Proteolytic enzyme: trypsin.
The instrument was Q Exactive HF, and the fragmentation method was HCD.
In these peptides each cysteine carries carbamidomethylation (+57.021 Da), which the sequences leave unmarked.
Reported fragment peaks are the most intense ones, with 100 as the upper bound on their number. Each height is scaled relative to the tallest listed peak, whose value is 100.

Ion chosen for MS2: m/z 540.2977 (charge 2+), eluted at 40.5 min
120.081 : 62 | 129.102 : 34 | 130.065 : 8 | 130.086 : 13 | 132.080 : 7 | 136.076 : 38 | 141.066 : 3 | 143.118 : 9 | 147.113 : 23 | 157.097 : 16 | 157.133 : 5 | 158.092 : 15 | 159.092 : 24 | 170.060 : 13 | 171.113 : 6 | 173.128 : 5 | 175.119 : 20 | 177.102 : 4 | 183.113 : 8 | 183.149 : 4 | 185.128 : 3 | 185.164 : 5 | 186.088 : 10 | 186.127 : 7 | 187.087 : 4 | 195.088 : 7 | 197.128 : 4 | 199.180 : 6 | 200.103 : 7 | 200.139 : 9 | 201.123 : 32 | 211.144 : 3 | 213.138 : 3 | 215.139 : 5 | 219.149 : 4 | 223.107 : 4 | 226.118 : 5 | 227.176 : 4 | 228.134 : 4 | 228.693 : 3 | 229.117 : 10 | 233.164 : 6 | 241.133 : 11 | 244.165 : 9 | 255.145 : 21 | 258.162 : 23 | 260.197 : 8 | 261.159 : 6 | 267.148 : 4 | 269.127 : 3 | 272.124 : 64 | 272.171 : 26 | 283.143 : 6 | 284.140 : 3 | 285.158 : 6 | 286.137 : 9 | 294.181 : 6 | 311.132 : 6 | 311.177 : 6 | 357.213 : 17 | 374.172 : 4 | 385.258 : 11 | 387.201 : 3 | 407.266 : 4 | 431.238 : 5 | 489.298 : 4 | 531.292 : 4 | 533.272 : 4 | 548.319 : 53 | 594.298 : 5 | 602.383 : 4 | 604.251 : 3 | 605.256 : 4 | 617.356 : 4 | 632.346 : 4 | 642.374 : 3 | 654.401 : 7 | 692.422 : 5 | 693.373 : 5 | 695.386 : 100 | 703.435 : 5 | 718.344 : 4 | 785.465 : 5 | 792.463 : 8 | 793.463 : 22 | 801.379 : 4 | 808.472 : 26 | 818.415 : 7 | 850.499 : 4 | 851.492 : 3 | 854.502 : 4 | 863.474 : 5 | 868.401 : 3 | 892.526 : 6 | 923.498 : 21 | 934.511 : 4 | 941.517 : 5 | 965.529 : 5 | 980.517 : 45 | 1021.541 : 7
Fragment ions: 175.119 is y1+; 272.171 is y2+; 385.258 is y3+; 548.319 is y4+; 695.386 is y5+; 808.472 is y6+; 923.498 is y7+; 980.517 is y8+; 157.097 is b2+; 272.124 is b3+; 158.092 is y1-NH3+; 255.145 is y2-NH3+; 129.102 is a2+; 531.292 is parent-H2O++; 183.149 is internal IP-CO; 201.123 is internal DI-CO; 211.144 is internal IP; 229.117 is internal DI; 233.164 is internal IF-CO; 261.159 is internal IF; 286.137 is internal GDI; 120.081 is imm(F); 136.076 is imm(Y)
Top candidate: VGDIFYIPR
Estimated probability: 99%
Mods: none | Chemical formula: C52H78N12O13 | Monoisotopic mass: 1078.5811 Da | Error: -0.3 ppm | Matched intensity: 56% | Bond coverage: 8 of 8 | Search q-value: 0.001 | Residues the ladder does not order: none